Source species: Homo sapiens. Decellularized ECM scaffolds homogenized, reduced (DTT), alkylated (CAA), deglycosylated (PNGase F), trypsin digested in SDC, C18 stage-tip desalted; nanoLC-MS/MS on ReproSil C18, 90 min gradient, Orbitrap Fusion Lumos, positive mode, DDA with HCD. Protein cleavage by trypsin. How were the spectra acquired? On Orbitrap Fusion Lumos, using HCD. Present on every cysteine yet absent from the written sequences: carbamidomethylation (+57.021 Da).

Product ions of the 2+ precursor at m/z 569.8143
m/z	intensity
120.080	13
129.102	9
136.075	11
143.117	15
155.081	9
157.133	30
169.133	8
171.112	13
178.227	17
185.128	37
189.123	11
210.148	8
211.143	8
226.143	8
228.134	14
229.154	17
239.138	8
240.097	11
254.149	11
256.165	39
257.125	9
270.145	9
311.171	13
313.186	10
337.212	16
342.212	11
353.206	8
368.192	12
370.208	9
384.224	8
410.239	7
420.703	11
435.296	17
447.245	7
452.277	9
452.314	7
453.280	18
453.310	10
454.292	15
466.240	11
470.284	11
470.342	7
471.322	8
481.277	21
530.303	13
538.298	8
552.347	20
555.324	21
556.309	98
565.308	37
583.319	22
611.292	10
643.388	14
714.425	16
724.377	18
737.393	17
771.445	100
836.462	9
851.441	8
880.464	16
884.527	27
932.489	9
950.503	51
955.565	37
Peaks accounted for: 171.112 = y2-H2O, 189.123 = y2, 228.134 = y3-H2O, 254.149 = internal-GVP, 257.125 = b4, 311.171 = internal-GGVP, 342.212 = a5, 368.192 = internal-PGVGG, 370.208 = b5, 466.240 = b7-H2O, 481.277 = internal-PGVGGL, 555.324 = a8, 556.309 = y7, 565.308 = b8-H2O, 583.319 = b8, 737.393 = b10, 836.462 = b11, 932.489 = b13-H2O, 950.503 = b13
Best hit: AGAGLGGVPGVGGLG
ID confidence: probable, 90%
Other contenders: none
Modifications: none; Theoretical neutral mass: 1137.6142 Da; Precursor error: -0.2 ppm; Intensity explained: 36%; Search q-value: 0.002; Source protein: Elastin (ELN, P15502); Protein positions: 108-122; Order not shown by the fragments: A1-G4, G6-V8, P9-G10, L14-G15